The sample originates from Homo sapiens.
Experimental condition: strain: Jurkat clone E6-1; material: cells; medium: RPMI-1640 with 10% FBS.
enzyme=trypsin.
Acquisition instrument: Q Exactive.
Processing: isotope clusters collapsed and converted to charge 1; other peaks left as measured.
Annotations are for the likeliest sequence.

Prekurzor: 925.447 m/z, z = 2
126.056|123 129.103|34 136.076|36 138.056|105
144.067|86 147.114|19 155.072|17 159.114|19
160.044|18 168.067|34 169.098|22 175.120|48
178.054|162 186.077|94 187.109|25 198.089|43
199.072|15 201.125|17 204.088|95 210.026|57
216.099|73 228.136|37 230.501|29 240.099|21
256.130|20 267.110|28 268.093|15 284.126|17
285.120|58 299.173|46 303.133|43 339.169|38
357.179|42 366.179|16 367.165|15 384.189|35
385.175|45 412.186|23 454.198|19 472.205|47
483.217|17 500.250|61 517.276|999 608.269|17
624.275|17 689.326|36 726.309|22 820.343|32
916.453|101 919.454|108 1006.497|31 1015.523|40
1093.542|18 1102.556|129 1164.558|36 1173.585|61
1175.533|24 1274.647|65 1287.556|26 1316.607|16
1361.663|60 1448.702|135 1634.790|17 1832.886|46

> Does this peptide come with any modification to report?
No.

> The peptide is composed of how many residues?
It has 19 residues.

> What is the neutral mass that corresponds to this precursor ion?
1848.879 Da, found by subtracting 1.00728 from the m/z and multiplying the difference by 2.

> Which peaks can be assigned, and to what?
- y5+, 517.276
- y15+, 1448.702
- y11+, 1102.556
- y9+, 916.453
- b2+, 216.099
- y13+, 1274.647
- y12+, 1173.585
- y5-NH3+, 500.250
- y14+, 1361.663
- b3-H2O+, 285.120
- y1+, 175.120
- b5-NH3+, 472.205
- b4-NH3+, 385.175
- b2-H2O+, 198.089
- b3+, 303.133
- y10+, 1015.523
- internal-NL, 228.136
- y7+, 689.326
- b4-H2O+, 384.189
- internal-SV, 187.109
- internal-SV-H2O, 169.098
- internal-SV-CO, 159.114
- b14-NH3+, 1316.607
- b2-NH3+, 199.072

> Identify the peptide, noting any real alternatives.
- QSSVSSTASVNLGDPGSTR (confidence 0.99)

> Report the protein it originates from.
Erbin (ERBIN, Q96RT1), residues 1077 to 1095.

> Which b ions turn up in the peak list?
b2 and b3.

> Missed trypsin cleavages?
None.

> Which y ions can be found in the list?
y1, y5, y7, y9, y10, y11, y12, y13, y14 and y15.